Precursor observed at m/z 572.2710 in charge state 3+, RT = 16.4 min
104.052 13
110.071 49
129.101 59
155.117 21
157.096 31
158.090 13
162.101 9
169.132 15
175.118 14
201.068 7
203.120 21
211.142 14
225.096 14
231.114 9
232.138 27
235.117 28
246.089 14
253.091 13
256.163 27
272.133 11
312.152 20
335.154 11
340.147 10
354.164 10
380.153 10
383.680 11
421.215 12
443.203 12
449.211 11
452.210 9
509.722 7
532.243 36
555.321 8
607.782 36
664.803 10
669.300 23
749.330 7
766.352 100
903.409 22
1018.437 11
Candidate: GVVMNPVDHPHGGGEGR (near certain)
Modifications: none
Error: -5.5 ppm
Share of listed intensity explained: 84%
Bond coverage: 11 of 16
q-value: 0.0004
Organism: Streptomyces coelicolor
Precursor neutral mass: 1713.791 Da
Order not fixed by the main ion series: G1-V2, P6-V7, G12-E15
Assignments:
104.052 13 M immonium
110.071 49 H immonium
129.101 59 a2
155.117 21 none
157.096 31 b2
158.090 13 y1-17
162.101 9 none
169.132 15 none
175.118 14 y1
201.068 7 none
203.120 21 int(VM-28)
211.142 14 none
225.096 14 int(DH-28)
231.114 9 int(VM)
232.138 27 y2
235.117 28 int(HP)
246.089 14 int(MN)
253.091 13 int(DH)
256.163 27 b3
272.133 11 none
312.152 20 int(PVD)
335.154 11 y7^2
340.147 10 none
354.164 10 none
380.153 10 none
383.680 11 y8^2
421.215 12 none
443.203 12 y9-18^2
449.211 11 int(PVDH)
452.210 9 y9^2
509.722 7 y10^2
532.243 36 y6
555.321 8 none
607.782 36 y12^2
664.803 10 y13^2
669.300 23 y7
749.330 7 y8-17
766.352 100 y8
903.409 22 y9
1018.437 11 y10

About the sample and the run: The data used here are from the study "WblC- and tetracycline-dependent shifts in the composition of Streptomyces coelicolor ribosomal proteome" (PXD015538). The sample was taken from Streptomyces coelicolor A3(2). Recorded for this sample: strain: A3(2); material: 70S ribosome fraction; genotype: wblC deletion mutant; treatment: tetracycline; dose: 0.25 µg/ml; time: 2 h. Cleavage enzyme: trypsin. Fragment spectra were generated by HCD and measured on Q Exactive.